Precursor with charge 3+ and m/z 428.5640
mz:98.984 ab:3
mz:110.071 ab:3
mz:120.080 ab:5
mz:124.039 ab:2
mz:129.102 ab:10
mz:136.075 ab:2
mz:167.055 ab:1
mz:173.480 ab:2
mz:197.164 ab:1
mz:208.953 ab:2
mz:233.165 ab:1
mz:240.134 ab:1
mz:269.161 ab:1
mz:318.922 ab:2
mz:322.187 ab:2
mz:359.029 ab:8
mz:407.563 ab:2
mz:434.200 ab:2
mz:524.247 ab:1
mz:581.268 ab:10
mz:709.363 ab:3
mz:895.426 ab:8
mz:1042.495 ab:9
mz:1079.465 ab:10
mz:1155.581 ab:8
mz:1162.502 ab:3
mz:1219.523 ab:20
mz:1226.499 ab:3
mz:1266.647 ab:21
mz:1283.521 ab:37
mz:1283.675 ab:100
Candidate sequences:
* KLFGEKGSDRF 99%
Mods: none | Calculated monoisotopic mass: 1282.6670 Da | Explained intensity: 51% | Backbone bonds with an ion: 7 of 10 | Species: Homo sapiens | Neutral mass: 1282.670 Da
Peak identities: 322.187 = y2 +RF, 524.247 = y4 +SD, 581.268 = y5 +G, 709.363 = y6 +K, 895.426 = y8 +GE, 1042.495 = y9 +F, 1155.581 = y10 +L, 1283.675 = parent, 120.080 = imm. F

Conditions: Origin (species): Homo sapiens. Experimental condition: run type: fraction series; strain: SK-N-MC expressing HLA-A*02:01; material: cells; health: Ewing sarcoma; treatment: untreated; extract: HLA class I peptides (bb7.2 immunoprecipitation); fraction: 9. Sample preparation did not include digestion with a protease. Instrument: Orbitrap Fusion.